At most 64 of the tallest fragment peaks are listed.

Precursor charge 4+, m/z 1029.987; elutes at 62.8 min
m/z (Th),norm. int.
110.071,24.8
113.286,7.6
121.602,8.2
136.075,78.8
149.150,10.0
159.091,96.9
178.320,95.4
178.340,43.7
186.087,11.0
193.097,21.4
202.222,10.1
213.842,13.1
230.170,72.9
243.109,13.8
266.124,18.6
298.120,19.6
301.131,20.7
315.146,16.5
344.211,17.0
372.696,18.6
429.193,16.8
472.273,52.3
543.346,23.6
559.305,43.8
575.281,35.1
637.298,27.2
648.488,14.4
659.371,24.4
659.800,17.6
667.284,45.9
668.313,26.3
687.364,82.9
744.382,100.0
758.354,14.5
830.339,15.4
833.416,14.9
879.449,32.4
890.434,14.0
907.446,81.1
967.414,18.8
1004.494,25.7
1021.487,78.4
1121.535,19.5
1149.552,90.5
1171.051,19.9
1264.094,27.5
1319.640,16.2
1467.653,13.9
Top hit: (tmt)-NQSQGYNQWQQGQFWGQK(tmt)PWSQHYHQGYY - probable, 90%
Mods: a TMT 6/10/11-plex tag on the N-terminus and a TMT 6/10/11-plex tag on K18 | Matched intensity: 70% | Bonds covered: 13 of 28 | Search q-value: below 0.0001 | Taxon: Homo sapiens
Labelled peaks: 744.382 b5; 159.091 imm. W; 1149.552 b8; 687.364 b4; 907.446 b6; 136.075 imm. Y; 1021.487 b7; 230.170 cleaved tag; 472.273 b2; 667.284 y5; 559.305 b3; 879.449 a6; 1004.494 y14++; 110.071 imm. H; 659.371 a4; 543.346 int. GQK(tmt); 301.131 int. HY; 1171.051 y16++; 967.414 y7; 266.124 int. QH; 344.211 b1; 315.146 int. QW; 830.339 y6; 890.434 b6-NH3; 243.109 int. NQ; 186.087 int. QG

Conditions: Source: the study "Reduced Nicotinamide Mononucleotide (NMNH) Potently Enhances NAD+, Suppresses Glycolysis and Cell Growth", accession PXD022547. The material is from Homo sapiens. Sample details: material: cultured cells. The digestion used trypsin. Mass spectrometer: Orbitrap Fusion Lumos. Fragmentation method: HCD.